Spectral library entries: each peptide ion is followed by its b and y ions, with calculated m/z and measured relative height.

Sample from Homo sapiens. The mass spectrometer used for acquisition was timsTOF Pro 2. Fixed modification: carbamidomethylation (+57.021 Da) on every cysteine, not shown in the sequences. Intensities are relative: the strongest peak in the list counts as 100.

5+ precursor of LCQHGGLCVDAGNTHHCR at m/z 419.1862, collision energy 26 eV
274.122 46 b2
335.150 41 y2
383.687 100 b7(2+)
412.683 51 y6(2+)
441.193 50 y7(2+)
472.209 47 y3
476.712 34 y8(2+)
539.240 17 b4
596.261 55 b5
606.268 31 b11(2+)
609.267 29 y4
653.282 39 b6
710.315 47 y5
720.317 26 y12(2+)
766.366 25 b7
824.358 17 y6

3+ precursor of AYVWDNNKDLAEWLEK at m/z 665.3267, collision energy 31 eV
235.108 41 b2
276.155 8 y2
288.163 2 y4(2+)
334.176 20 b3
388.203 2 y6(2+)
389.239 7 y3
444.745 4 y7(2+)
496.235 4 b8(2+)
502.258 6 y8(2+)
520.255 11 b4
553.749 11 b9(2+)
566.306 3 y9(2+)
575.319 10 y4
610.291 4 b10(2+)
623.327 3 y10(2+)
635.282 4 b5
645.809 4 b11(2+)
680.349 13 y11(2+)
704.361 19 y5
710.331 4 b12(2+)
737.862 30 y12(2+)
749.325 2 b6
775.398 22 y6
803.370 4 b13(2+)
830.902 100 y13(2+)
859.912 1 b14(2+)
863.368 2 b7
880.436 65 y14(2+)
888.483 7 y7
961.968 8 y15(2+)
991.463 3 b8
1003.509 5 y8
1106.490 6 b9
1131.604 4 y9
1219.574 3 b10
1245.647 2 y10
1290.611 1 b11
1359.690 2 y11
1419.654 2 b12
1474.717 4 y12

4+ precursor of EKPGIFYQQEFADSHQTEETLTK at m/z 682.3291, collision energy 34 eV
462.292 56 y4
525.303 83 b5
587.291 56 y10(2+)
672.372 11 b6
680.323 100 y12(2+)
753.857 89 y13(2+)
777.367 72 b13(2+)
818.378 56 y14(2+)
821.425 50 y7
835.435 32 b7
882.408 77 y15(2+)
946.437 28 y16(2+)
949.484 56 y8
963.493 44 b8
1173.575 28 y10

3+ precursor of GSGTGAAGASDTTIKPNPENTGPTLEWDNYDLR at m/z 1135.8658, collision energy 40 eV
288.203 94 y2
431.188 82 b6
502.226 84 b7
559.247 80 b8
612.288 75 y9(2+)
630.284 69 b9
680.336 90 y5
792.387 94 b18(2+)
795.363 47 y6
1110.485 50 y8
1148.556 100 b25(2+)

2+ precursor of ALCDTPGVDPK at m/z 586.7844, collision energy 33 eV
244.166 99 y2
345.159 50 b3
359.193 44 y3
515.282 32 y5
561.234 56 b5
612.335 71 y6
713.383 58 y7
715.308 44 b7
828.410 100 y8
988.440 52 y9

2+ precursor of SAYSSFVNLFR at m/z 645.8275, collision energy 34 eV
322.140 44 b3
322.187 64 y2
409.172 76 b4
435.271 72 y3
549.314 78 y4
648.383 89 y5
742.341 44 b7
795.451 63 y6
882.483 62 y7
969.515 100 y8
1132.579 41 y9

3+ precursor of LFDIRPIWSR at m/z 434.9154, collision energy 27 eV
376.187 23 b3
407.738 42 y6(2+)
464.280 100 y7(2+)
521.793 69 y8(2+)
561.314 16 y4
595.327 60 y9(2+)
658.367 59 y5

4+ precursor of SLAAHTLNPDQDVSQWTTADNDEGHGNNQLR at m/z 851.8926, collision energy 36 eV
512.750 53 y9(2+)
632.302 69 b12(2+)
644.347 47 y5
681.836 18 b13(2+)
684.798 52 y12(2+)
701.369 46 y6
720.317 65 y13(2+)
725.352 100 b14(2+)
770.840 43 y14(2+)
789.381 80 b15(2+)
808.431 46 b8
821.364 74 y15(2+)
838.428 18 y7
914.404 98 y16(2+)
978.433 37 y17(2+)
1020.511 26 b10
1021.949 60 y18(2+)
1024.492 4 y9
1263.596 41 b12

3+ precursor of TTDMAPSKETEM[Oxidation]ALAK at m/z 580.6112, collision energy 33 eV
218.150 32 y2
318.130 14 b3
402.271 29 y4
449.170 41 b4
481.218 45 b9(2+)
518.771 65 y9(2+)
520.207 60 b5
549.307 84 y5
562.287 41 y10(2+)
610.813 100 y11(2+)
646.332 58 y12(2+)
678.349 16 y6
711.852 48 y13(2+)
769.365 28 y14(2+)
779.397 16 y7
819.889 40 y15(2+)
908.439 22 y8
961.430 18 b9
1036.534 18 y9
1123.566 6 y10
1220.619 17 y11

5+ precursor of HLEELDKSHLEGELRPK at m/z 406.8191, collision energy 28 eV
251.150 77 b2
257.179 67 y4(2+)
380.193 62 b3
400.267 86 y3
509.235 56 b4
513.351 61 y4
545.270 48 b9(2+)
583.320 87 y10(2+)
622.320 54 b5
642.393 62 y5
666.333 100 b11(2+)
699.415 86 y6
828.457 76 y7

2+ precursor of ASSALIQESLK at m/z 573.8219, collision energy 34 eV
347.229 46 y3
476.271 71 y4
604.330 60 y5
717.414 50 y6
800.415 43 b8
830.498 77 y7
887.447 59 b9
901.535 71 y8
988.567 100 y9

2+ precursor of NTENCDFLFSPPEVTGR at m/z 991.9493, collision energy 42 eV
432.257 51 y4
459.183 45 b4
658.352 66 y6
734.241 73 b6
755.405 100 y7
842.437 60 y8
881.309 34 b7
989.505 72 y9
994.393 41 b8
1102.589 12 y10
1141.462 38 b9
1228.494 52 b10